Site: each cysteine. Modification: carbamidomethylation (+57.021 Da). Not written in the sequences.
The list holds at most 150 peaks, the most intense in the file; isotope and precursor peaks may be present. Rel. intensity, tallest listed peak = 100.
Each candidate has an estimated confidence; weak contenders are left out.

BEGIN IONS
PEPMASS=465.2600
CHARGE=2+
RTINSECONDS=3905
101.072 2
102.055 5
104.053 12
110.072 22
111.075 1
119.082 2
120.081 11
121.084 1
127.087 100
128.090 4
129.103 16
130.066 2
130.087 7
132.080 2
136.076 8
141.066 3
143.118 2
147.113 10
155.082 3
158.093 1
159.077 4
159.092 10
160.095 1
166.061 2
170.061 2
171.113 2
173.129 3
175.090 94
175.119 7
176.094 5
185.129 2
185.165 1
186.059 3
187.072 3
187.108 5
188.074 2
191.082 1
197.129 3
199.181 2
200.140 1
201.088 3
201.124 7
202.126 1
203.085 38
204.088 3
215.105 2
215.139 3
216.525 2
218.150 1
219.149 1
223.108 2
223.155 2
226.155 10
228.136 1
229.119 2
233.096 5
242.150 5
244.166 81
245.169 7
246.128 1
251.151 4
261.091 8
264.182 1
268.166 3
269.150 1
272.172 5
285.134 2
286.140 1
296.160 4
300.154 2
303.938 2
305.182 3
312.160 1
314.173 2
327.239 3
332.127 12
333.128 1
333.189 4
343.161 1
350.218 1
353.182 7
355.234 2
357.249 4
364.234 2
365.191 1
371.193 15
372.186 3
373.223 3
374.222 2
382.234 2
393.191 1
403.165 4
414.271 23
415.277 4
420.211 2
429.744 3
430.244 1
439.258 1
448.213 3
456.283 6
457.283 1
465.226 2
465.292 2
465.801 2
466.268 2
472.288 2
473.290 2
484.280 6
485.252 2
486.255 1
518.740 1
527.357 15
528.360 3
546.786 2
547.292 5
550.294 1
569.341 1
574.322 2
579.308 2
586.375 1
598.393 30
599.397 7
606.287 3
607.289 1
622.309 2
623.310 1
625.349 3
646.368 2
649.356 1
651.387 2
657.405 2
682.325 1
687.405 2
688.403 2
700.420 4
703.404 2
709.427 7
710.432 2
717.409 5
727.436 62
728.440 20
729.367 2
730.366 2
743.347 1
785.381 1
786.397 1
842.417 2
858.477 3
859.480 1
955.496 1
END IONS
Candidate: AMEAIGLPK [firm]
Chemical formula: C41H72N10O12S
Calculated mass: 928.5052 Da
Mass error: +0.3 ppm
Intensity explained: 59%
Bond coverage: 8 of 8
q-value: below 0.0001
Residues whose order the peaks leave open: none
Fragment ions:
a2: 175.090
y2: 244.166
y7: 727.436
b2: 203.085
y6: 598.393
y4: 414.271
y7+i: 728.440
y1-H2O: 129.103
y5: 527.357
EAIG internal: 371.193
b3: 332.127
imm M: 104.053
y1: 147.113
y2-H2O: 226.155
ME internal: 261.091
y2+i: 245.169
y7-H2O: 709.427
y6+i: 599.397
y1-NH3: 130.087
AIG internal: 242.150
a2+i: 176.094
ME-CO internal: 233.096
imm E: 102.055
b4: 403.165
y3: 357.249
EAI-H2O internal: 296.160
y4+i: 415.277
EA internal: 201.088
y8: 858.477
y5+i: 528.360
b2+i: 204.088
GLP internal: 268.166
y8(2+): 429.744
y7-H2O+i: 710.432
AIGL internal: 355.234
IG internal: 171.113
IG-CO internal: 143.118
EAI internal: 314.173
AI internal: 185.129
y5(2+): 264.182
y8+i: 859.480
b3+i: 333.128
y8(2+)+i: 430.244

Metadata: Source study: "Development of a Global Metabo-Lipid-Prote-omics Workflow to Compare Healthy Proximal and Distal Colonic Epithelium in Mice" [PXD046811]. The material is from Mus musculus. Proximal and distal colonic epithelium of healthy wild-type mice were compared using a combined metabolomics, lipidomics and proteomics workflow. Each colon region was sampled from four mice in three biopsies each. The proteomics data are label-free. Recorded for this sample: genotype: wild type; health: healthy. Peptides were generated by digestion with trypsin. The measurements used Q Exactive HF-X as the mass spectrometer and HCD for fragmentation.